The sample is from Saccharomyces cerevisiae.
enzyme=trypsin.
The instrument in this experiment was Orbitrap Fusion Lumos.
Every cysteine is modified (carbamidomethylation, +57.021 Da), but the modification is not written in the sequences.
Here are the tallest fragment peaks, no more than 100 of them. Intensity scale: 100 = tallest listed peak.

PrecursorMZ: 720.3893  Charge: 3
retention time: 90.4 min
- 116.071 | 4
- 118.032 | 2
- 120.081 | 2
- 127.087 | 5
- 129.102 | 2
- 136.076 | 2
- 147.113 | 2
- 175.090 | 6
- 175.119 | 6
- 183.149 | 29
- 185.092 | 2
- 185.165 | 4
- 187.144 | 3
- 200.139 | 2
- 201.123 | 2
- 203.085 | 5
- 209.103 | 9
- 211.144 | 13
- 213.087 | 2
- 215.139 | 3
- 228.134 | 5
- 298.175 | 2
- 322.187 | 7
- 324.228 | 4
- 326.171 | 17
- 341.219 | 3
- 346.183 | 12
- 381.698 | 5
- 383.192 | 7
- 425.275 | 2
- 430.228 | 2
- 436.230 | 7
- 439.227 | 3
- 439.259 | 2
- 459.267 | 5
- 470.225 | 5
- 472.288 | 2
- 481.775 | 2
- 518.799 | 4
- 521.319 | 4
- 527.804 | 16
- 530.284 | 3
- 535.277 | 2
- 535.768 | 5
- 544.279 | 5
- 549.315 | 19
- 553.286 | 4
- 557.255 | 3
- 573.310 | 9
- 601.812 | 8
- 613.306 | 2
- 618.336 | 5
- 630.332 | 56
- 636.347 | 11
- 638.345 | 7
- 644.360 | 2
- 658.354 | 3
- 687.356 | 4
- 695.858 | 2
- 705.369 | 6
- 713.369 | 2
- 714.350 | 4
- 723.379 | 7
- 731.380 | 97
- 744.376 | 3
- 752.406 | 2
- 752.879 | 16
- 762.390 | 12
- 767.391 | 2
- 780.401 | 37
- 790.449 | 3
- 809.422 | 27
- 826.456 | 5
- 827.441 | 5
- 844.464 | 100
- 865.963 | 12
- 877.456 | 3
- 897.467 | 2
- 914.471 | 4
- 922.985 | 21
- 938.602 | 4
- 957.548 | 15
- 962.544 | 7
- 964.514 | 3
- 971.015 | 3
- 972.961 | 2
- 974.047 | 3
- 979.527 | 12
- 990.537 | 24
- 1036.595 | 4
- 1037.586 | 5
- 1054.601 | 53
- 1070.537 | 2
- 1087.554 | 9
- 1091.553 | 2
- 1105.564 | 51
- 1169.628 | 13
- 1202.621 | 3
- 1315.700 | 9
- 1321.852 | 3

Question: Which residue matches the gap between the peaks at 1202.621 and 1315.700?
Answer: Gap: 113.079 | Match: leucine or isoleucine (L/I) | Residue mass: 113.084

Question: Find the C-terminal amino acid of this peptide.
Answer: The residue is arginine (R).

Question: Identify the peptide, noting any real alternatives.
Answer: AHLNLSSGPIDPILTGNIGNR
Assignment confidence: secure
Alternative assignments: n/a

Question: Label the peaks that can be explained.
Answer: 175.119 (y1) | 346.183 (y3) | 459.267 (y4) | 573.310 (y5) | 630.332 (y6) | 731.380 (y7) | 844.464 (y8) | 957.548 (y9) | 1054.601 (y10) | 527.804 (y10^2) | 1169.628 (y11) | 209.103 (b2) | 322.187 (b3) | 436.230 (b4) | 549.315 (b5) | 636.347 (b6) | 723.379 (b7) | 780.401 (b8) | 877.456 (b9) | 439.227 (b9^2) | 990.537 (b10) | 1105.564 (b11) | 553.286 (b11^2) | 1202.621 (b12) | 601.812 (b12^2) | 1315.700 (b13) | 658.354 (b13^2) | 613.306 (y6-NH3) | 713.369 (y7-H2O) | 714.350 (y7-NH3) | 826.456 (y8-H2O) | 827.441 (y8-NH3) | 1036.595 (y10-H2O) | 518.799 (y10-H2O^2) | 618.336 (b6-H2O) | 705.369 (b7-H2O) | 762.390 (b8-H2O) | 381.698 (b8-H2O^2) | 430.228 (b9-H2O^2) | 1087.554 (b11-H2O) | 544.279 (b11-H2O^2) | 521.319 (a5) | 752.406 (a8) | 962.544 (a10) | 183.149 (internal PI-CO) | 185.092 (internal DP-CO) | 187.144 (internal LT-CO) | 200.139 (internal LN-CO) | 201.123 (internal LS) | 211.144 (internal PI) | 213.087 (internal DP) | 215.139 (internal LT) | 228.134 (internal LN) | 324.228 (internal PIL) | 326.171 (internal PID) | 341.219 (internal LNL) | 383.192 (internal GPID) | 425.275 (internal PILT)

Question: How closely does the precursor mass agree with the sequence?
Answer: By calculation the m/z is 720.3904, which means an error of -1.6 ppm.

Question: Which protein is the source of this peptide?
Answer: Serine/threonine-protein kinase KSP1 (KSP1, P38691), residues 790 to 810.

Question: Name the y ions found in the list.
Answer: y1, y3, y4, y5, y6, y7, y8, y9, y10 and y11.

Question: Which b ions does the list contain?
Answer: b2, b3, b4, b5, b6, b7, b8, b9, b10, b11, b12 and b13.